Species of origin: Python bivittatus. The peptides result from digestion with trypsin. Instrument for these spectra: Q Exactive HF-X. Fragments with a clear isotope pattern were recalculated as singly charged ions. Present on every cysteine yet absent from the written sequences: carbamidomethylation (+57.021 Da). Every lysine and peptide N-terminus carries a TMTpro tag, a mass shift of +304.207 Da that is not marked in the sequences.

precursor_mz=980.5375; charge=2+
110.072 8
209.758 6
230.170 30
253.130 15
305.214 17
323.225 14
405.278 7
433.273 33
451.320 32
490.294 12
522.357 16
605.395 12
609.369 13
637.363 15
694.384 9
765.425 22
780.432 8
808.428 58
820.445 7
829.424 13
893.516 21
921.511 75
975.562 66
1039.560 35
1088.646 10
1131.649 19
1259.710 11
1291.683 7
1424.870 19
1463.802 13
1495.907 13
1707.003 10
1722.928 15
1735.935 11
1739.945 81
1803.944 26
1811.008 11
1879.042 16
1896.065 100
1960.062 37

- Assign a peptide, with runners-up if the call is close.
  QGFGNLPICM(ox)AK
Confidence: 99%
Also possible: none found

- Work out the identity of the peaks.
  451.320 → y(1)
522.357 → y(2)
829.424 → y(4)
1039.560 → y(6)
433.273 → b(1)
490.294 → b(2)
637.363 → b(3)
694.384 → b(4)
808.428 → b(5)
921.511 → b(6)
1131.649 → b(8)
1291.683 → b(9)
605.395 → y(3)-64
765.425 → y(4)-64
975.562 → y(6)-64
1088.646 → y(7)-64
1259.710 → y(9)-64
1463.802 → y(11)-64
405.278 → a(1)
609.369 → a(3)
780.432 → a(5)
893.516 → a(6)
1960.062 → prec
305.214 → tag ion

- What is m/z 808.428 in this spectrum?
  The ion observed at m/z 808.428 is b(5). It represents the first 5 residues (QGFGN), charge 1+.

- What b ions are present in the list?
  b1, b2, b3, b4, b5, b6, b8 and b9.

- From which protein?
  formate--tetrahydrofolate ligase (LOC103048947, A0A9F2R476), residues 189 to 200 (not unique: other genes encoding it, 1).